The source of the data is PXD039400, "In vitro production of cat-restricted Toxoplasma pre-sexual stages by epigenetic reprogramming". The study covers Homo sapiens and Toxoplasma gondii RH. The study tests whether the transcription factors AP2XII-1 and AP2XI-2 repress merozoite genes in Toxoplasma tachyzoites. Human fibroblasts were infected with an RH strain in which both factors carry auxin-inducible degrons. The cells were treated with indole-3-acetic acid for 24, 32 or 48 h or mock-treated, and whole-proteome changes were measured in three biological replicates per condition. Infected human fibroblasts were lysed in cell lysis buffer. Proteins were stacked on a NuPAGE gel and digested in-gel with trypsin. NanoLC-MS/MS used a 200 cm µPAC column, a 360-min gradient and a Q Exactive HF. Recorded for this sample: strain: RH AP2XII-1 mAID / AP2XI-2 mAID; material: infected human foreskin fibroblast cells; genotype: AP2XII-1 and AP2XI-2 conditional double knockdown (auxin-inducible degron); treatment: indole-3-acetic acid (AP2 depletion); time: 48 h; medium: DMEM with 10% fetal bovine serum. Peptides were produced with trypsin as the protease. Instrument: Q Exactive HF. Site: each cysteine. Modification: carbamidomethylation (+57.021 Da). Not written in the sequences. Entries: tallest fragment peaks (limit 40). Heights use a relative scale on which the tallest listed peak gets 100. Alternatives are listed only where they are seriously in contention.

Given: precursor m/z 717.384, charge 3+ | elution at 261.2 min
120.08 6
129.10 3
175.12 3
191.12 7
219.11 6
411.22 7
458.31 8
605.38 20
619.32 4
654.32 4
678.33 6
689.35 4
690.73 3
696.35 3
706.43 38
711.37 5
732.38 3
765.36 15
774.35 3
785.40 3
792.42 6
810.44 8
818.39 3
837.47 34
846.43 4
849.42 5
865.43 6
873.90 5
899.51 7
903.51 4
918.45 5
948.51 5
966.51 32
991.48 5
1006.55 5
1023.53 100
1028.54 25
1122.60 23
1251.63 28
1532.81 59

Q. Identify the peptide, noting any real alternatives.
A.
1) AFVDGKPAIEVGEMTFALVR	0.99

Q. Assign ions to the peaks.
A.
m/z 1023.53: y9
m/z 1532.81: y14
m/z 706.43: y6
m/z 837.47: y7
m/z 966.51: y8
m/z 1251.63: y11
m/z 1028.54: b10
m/z 1122.60: y10
m/z 605.38: y5
m/z 458.31: y4
m/z 191.12: a2
m/z 899.51: b9
m/z 411.22: int(PAIE)
m/z 120.08: immonium F
m/z 219.11: b2
m/z 948.51: y8-H2O
m/z 175.12: y1

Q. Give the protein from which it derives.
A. (3R)-hydroxymyristoyl ACP dehydrase, putative (BN1205_058970, A0A0F7UUN0, Toxoplasma gondii), residues 212 to 231.